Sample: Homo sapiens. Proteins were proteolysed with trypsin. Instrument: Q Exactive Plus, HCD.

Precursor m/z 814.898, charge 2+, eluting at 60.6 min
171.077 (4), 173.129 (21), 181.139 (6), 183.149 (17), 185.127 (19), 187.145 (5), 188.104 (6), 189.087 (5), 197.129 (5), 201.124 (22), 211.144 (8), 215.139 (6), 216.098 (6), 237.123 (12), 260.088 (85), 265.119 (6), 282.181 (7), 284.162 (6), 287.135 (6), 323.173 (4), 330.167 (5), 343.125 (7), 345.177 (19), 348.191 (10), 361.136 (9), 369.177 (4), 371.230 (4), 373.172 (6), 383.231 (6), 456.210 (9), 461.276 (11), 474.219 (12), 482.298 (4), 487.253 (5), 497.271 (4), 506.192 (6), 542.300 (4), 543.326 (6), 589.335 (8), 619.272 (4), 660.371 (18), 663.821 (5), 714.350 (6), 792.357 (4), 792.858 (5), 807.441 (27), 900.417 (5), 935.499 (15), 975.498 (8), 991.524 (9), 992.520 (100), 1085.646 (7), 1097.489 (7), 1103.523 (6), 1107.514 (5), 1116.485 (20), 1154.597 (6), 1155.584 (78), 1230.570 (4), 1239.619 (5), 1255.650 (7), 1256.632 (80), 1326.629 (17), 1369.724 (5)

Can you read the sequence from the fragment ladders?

Converting the precursor at m/z 814.898 (2+) to neutral mass gives 1627.781 Da.

y series (read from the C-terminus; start 19.018, water plus a proton):
y1 185.127: +166.109 = R(+10.01)
y2 348.191: +163.064 = Y
y3 461.276: +113.085 = L/I
y4 589.335: +128.059 = Q
y5 660.371: +71.036 = A
y6 807.441: +147.070 = F
y7 935.499: +128.058 = Q
y8 992.520: +57.021 = G
y9 1155.584: +163.064 = Y
y10 1256.632: +101.048 = T
y11 1369.724: +113.092 = L/I
How far from the last y ion to MH+? 259.06 = an open gap

b ladder as read from the N-terminus, with a proton (1.007) as the base:
b ion 260.088: +259.081 = maybe M + Q; order not shown
b ion 373.172: +113.084 = L/I
b ion 474.219: +101.047 = T

Together the steps give {259.081}LTYGQFAQLYR[+10.0083], with each open stretch written as its mass. I and L are not distinguished.

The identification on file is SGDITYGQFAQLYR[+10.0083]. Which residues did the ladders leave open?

The gap of 259.081 is SGD, calculated 259.080.
Whole peptide: calculated 1627.787 Da, measured 1627.781.

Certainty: confident, 99%
Fragment annotation: y1 185.127; y2 348.191; y3 461.276; y4 589.335; y5 660.371; y6 807.441; y7 935.499; y8 992.520; y9 1155.584; y10 1256.632; y11 1369.724; b3 260.088; b4 373.172; b5 474.219; y8-NH3 975.498; b5-H2O 456.210; b6-H2O 619.272; a4 345.177; internal IT-CO 187.145; internal IT-H2O 197.129; internal IT 215.139; internal TY-CO 237.123; internal TY 265.119; internal DIT 330.167